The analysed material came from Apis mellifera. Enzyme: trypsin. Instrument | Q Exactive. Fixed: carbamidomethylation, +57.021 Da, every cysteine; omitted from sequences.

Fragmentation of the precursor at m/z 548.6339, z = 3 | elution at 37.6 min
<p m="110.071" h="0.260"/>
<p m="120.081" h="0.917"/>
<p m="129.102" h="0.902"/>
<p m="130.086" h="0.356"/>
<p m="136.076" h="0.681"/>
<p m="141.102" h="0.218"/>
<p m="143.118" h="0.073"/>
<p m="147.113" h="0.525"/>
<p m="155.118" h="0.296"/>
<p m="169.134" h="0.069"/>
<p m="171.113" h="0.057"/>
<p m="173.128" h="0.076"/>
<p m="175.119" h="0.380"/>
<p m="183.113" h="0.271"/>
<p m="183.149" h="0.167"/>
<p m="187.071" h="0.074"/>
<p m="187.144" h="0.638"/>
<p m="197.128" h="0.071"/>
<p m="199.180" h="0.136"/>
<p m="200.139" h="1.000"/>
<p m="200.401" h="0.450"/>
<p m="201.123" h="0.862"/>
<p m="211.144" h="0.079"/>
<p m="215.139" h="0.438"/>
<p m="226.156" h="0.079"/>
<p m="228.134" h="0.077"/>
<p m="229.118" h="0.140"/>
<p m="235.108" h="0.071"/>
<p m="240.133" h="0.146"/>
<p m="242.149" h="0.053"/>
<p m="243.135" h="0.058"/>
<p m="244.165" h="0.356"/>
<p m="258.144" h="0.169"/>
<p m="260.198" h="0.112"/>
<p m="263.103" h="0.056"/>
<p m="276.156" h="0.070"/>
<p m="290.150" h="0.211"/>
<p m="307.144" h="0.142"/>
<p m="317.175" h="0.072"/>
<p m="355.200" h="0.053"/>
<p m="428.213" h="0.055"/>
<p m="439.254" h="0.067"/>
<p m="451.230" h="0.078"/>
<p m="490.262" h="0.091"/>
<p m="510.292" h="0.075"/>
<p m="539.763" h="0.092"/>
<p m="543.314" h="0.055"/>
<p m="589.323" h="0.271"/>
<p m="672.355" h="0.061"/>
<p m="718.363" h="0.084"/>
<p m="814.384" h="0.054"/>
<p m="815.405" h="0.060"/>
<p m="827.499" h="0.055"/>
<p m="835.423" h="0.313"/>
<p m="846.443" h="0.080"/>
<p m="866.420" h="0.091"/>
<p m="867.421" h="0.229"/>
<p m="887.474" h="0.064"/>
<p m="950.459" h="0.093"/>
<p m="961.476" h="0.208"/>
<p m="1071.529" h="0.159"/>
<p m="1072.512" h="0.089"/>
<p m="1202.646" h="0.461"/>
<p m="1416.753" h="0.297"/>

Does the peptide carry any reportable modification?
No, none to report.

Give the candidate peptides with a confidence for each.
NITILQDKEAELEK [99%]

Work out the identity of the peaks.
200.139: a2, 129.102: y1-H2O, 147.113: y1, 1202.646: y10, 130.086: y1-NH3, 1416.753: y12, 589.323: y5, 961.476: y8, 258.144: y2-H2O, 1071.529: y9-H2O, 1072.512: y9-NH3, 718.363: y6, 846.443: y7, 228.134: b2, 276.156: y2